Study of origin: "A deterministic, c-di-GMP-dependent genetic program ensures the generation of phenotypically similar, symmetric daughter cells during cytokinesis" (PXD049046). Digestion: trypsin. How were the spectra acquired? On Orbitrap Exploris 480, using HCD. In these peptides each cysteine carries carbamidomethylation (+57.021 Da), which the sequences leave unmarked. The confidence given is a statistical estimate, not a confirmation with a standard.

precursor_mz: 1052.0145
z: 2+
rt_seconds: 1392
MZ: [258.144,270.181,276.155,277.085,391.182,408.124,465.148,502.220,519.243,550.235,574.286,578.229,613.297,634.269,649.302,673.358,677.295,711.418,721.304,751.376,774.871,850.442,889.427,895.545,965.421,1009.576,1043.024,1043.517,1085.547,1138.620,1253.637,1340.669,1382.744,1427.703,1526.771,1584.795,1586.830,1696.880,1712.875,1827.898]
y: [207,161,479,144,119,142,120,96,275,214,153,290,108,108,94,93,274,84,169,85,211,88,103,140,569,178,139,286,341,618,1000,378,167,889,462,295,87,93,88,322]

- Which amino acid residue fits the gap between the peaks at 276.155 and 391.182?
  The peaks are 115.027 apart, matching aspartate (D) with residue mass 115.027.

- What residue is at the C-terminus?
  Lysine, K.

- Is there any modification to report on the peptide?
  No modifications to list.

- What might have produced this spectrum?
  {"GVLVADRLANEPFSDQDEK": "fairly high, 90%"}

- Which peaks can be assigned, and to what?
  {"y2": 276.16, "y3": 391.18, "y4": 519.24, "y5": 634.27, "y6": 721.30, "y8": 965.42, "y13^2": 774.87, "b3": 270.18, "b7": 711.42, "b9": 895.55, "b10": 1009.58, "b11": 1138.62, "b13": 1382.74, "b15": 1584.80, "b16": 1712.88, "b17": 1827.90, "y2-H2O": 258.14, "y4-NH3": 502.22, "precursor-H2O^2": 1043.02, "precursor-NH3^2": 1043.52}
Probably mixed in: M(ox)EMGLVSSPAPVSEVGSGPEK [z=2] - b2 277.09, b3 408.12, b4 465.15, y6 574.29, b5 578.23, y9 889.43, y11 1085.55, y13 1253.64, y14 1340.67, y15 1427.70, y16 1526.77, y18 1696.88